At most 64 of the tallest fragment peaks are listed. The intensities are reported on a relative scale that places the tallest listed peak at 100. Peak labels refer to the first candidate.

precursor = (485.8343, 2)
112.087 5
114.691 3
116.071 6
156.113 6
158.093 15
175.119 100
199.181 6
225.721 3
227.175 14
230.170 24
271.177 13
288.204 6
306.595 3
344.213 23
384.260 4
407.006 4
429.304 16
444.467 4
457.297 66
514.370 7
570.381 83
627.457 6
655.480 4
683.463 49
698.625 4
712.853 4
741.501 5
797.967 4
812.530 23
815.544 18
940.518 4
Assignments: 175.119 = y1 +R; 288.204 = y2 +L; 514.370 = y4 +LI; 457.297 = b3 +[TMT6plex]-GLG; 570.381 = b4 +L; 683.463 = b5 +I; 158.093 = y1-17; 271.177 = y2-17; 384.260 = y3-17; 429.304 = a3; 199.181 = LI-28 internal; 227.175 = LI internal; 112.087 = immonium R-17; 230.170 = intact tag
Match: [TMT6plex]-GLGLILR
P(correct): 25%
Other possibilities: [TMT6plex]-GLGLLLR (prob. 25%); [TMT6plex]-GLGLIIR (prob. 25%); [TMT6plex]-GGLLILR (prob. 15%)
Measured neutral mass: 969.654 Da

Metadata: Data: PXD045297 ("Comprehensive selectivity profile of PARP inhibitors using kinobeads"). Derived from Homo sapiens. Sample conditions: material: lysate mix of HEK293, K-562, HepG2 cells and placenta; method: kinobeads pull-down, TMT labelled. The proteins had been digested by trypsin.